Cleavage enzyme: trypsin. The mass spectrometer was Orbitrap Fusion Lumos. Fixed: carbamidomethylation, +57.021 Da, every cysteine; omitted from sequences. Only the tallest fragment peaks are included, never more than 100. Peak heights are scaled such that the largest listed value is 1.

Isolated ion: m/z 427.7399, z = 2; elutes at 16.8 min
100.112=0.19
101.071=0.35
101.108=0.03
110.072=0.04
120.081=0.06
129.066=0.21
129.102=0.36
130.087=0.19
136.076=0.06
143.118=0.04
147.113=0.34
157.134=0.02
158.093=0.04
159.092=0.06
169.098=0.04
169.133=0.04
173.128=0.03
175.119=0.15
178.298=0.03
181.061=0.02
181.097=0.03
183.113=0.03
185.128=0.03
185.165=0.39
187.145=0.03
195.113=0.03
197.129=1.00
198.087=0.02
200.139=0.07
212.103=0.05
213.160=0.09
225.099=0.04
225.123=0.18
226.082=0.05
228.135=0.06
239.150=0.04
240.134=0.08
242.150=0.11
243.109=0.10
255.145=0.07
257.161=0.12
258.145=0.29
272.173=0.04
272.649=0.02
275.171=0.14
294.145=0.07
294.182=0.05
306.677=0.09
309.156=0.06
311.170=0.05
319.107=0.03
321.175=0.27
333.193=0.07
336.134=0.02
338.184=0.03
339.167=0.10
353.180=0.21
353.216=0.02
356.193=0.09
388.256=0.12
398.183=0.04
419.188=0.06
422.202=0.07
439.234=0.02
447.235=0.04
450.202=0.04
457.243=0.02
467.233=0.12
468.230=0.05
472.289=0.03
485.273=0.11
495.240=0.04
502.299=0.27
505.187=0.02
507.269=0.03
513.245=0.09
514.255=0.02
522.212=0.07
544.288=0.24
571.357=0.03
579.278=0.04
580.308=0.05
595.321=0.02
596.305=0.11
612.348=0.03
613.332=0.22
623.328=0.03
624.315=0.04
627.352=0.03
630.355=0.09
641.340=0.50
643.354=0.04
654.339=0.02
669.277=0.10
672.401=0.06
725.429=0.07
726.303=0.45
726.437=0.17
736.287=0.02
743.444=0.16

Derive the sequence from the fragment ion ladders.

Precursor m/z = 427.7399, charge = 2+, neutral mass = 853.465 Da.

Here is the y series, read from the C-terminus and starting from water plus a proton (19.018):
y1 147.113: +128.095 = K
y2 275.171: +128.058 = Q
y3 388.256: +113.085 = L/I
y4 502.299: +114.043 = N
y5 630.355: +128.056 = Q
y6 743.444: +113.089 = L/I
Intact peptide (MH+) less the final y ion: 111.03 = residues left unassigned

b series, N-terminal end first, starting from the mass of a proton (1.007):
b? 225.123: +224.116 = residues left unassigned
b? 353.180: +128.057 = Q
b? 580.308: +227.128 = a gap, perhaps A + R, or L/I + N, or Q + V
Last b ion to whole peptide (MH+, less water): 256.15 = a gap, perhaps K + Q

These singly charged ions give only part of the sequence: [111.03]LQNLQK. Read L as L or I.

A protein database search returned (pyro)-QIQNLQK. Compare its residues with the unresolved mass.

(pyro)-Q accounts for the 111.03 gap (calc. 111.032).
The peptide's calculated mass is 853.466 Da.

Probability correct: 0.99
Identified fragments:
  197.129 a(2)
  129.102 y(1)-H2O
  101.071 immonium Q
  147.113 y(1)
  258.145 y(2)-NH3
  502.299 y(4)
  613.332 y(5)-NH3
  353.180 b(3)
  130.087 y(1)-NH3
  225.123 b(2)
  743.444 y(6)
  275.171 y(2)
  257.161 y(2)-H2O
  388.256 y(3)
  485.273 y(4)-NH3
  356.193 internal IQN
  630.355 y(5)
  580.308 b(5)
  450.202 b(4)-NH3
  101.108 immonium K